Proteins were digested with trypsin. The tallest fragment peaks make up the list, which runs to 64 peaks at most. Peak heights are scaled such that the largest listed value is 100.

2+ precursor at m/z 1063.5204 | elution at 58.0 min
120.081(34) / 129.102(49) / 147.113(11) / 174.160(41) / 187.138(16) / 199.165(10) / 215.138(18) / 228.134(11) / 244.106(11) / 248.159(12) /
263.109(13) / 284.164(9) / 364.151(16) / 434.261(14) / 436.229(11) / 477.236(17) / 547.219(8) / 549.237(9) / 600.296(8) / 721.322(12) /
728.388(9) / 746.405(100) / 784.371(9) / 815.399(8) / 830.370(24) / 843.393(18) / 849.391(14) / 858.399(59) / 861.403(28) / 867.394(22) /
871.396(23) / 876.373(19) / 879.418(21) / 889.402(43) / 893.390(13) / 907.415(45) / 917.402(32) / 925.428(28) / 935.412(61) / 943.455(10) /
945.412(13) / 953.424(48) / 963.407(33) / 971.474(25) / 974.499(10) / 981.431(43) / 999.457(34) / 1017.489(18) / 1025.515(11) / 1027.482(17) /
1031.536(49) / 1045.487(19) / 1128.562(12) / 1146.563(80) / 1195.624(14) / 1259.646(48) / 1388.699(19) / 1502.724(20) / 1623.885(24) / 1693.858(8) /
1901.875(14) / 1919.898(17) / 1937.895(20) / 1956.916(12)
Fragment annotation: 120.08 is immonium F | 129.10 is y1-H2O | 147.11 is y1 | 215.14 is b2 | 248.16 is y2 | 364.15 is int(TFD) | 434.26 is y4 | 477.24 is b4 | 600.30 is int(PSQSVT) | 721.32 is b6-NH3 | 728.39 is y7-H2O | 746.41 is y7 | 849.39 is b7-H2O | 867.39 is b7 | 974.50 is y9 | 1031.54 is y10 | 1128.56 is y11-H2O | 1146.56 is y11 | 1259.65 is y12 | 1388.70 is y13 | 1502.72 is y14
Likeliest peptide: ITFDFNEIDGDLPSQSVTK
Posterior probability: 0.99
Modified residues: none
Theoretical neutral mass: 2125.0215 Da
Precursor mass error: +2.2 ppm
Intensity explained: 38%
Cleavages seen: 12 of 18
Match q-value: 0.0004
Observed mass: 2125.026 Da
Order not fixed by the main ion series: I1-T2, F3-D4, D11-L12, P13-Q15, S16-V17